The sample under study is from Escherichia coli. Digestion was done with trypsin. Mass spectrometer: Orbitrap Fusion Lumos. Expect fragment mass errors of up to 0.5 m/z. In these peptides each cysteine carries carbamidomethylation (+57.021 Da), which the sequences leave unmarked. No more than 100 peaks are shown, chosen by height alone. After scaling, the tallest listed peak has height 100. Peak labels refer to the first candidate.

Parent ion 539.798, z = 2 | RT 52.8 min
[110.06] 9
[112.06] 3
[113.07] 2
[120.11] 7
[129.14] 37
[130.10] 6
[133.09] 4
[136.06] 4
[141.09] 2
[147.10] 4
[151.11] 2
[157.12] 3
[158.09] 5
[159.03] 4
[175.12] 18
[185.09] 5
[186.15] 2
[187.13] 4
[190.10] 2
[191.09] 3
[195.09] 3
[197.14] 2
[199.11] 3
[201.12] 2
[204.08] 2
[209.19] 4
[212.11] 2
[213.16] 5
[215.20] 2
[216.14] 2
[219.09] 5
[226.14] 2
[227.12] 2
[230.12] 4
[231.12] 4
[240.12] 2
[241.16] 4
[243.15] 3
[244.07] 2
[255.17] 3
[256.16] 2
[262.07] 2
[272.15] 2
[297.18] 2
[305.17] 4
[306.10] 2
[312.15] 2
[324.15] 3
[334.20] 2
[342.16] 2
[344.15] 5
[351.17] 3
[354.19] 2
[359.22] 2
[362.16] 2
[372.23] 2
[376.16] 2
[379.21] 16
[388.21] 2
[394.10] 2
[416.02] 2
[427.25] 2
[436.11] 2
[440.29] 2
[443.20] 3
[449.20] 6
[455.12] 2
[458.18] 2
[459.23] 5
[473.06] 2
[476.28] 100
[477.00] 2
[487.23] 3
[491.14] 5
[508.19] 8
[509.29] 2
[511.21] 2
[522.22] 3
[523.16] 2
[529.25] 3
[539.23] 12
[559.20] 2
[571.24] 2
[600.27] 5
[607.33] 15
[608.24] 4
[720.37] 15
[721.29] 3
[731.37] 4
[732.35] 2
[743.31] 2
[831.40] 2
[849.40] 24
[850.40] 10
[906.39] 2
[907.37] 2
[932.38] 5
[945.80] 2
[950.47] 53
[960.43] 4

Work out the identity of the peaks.
m/z 120.11: immonium F
m/z 157.12: y1-H2O
m/z 158.09: y1-NH3
m/z 175.12: y1
m/z 212.11: b2-H2O
m/z 213.16: b2-NH3
m/z 230.12: b2
m/z 305.17: y2-NH3
m/z 342.16: b3-NH3
m/z 359.22: b3
m/z 362.16: y3-NH3
m/z 379.21: y3
m/z 508.19: y4
m/z 509.29: y4 13C
m/z 571.24: b5
m/z 607.33: y5
m/z 608.24: y5 13C
m/z 720.37: y6
m/z 721.29: y6 13C
m/z 831.40: y7-H2O
m/z 849.40: y7
m/z 850.40: y7 13C
m/z 950.47: y8

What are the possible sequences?
KTELVEGFR (0.99)

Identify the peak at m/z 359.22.
The peak at m/z 359.22 is assigned to b3, which represents the first 3 residues (KTE), charge 1+.